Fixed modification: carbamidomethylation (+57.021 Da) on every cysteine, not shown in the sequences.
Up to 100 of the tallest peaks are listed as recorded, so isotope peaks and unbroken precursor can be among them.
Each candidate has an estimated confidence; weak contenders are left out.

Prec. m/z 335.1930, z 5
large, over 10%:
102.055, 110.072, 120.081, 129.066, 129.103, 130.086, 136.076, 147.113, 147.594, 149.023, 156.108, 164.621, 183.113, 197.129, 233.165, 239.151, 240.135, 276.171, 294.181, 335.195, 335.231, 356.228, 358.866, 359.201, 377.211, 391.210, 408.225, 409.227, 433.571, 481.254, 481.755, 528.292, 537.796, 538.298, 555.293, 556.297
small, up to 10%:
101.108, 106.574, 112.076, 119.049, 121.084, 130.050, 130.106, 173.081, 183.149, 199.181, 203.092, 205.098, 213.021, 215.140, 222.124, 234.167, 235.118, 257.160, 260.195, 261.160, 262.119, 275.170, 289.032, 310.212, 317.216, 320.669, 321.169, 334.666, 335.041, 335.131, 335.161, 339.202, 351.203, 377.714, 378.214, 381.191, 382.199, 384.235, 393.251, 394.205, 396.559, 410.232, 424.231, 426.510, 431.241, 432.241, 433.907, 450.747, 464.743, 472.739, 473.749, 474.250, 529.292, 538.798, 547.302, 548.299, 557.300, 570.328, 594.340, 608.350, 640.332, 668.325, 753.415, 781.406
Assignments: 120.08 -> b2-18^2+; 537.80 -> y8^2+; 129.10 -> y1-18; 147.11 -> y1; 481.25 -> y7^2+; 294.18 -> y2; 538.30 -> y8^2+ iso1; 147.59 -> y2^2+; 358.87 -> y8^3+; 130.09 -> y1-17; 481.76 -> y7^2+ iso1; 240.14 -> b2-17; 239.15 -> b2-18; 136.08 -> Y immonium; 102.06 -> E immonium; 356.23 -> b3; 359.20 -> y8^3+ iso1; 528.29 -> y4; 110.07 -> H immonium; 276.17 -> y2-18; 257.16 -> b2; 431.24 -> y3; 384.24 -> int LNR; 396.56 -> y9^3+; 472.74 -> y7-17^2+; 529.29 -> y4 iso1; 538.80 -> y8^2+ iso2; 130.11 -> y1-18 iso1; 547.30 -> int LNRY; 424.23 -> y6^2+; 339.20 -> b3-17; 594.34 -> y9^2+; 432.24 -> y3 iso1; 101.11 -> a1
Proposed sequence: KQVEILNRYPHFK
Confidence: almost certain
Elemental formula: C78H122N22O19
Mass error: +1.8 ppm
Matched intensity: 45%
Protein match: Epoxide hydrolase 1 (EPHX1, P07099)
Residues whose order the peaks leave open: K1-Q2, R8-Y9

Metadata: Origin (species): Homo sapiens. The sample: method: Q Exactive, LC-MS/MS. Digestion protease: trypsin. Frag. method: HCD.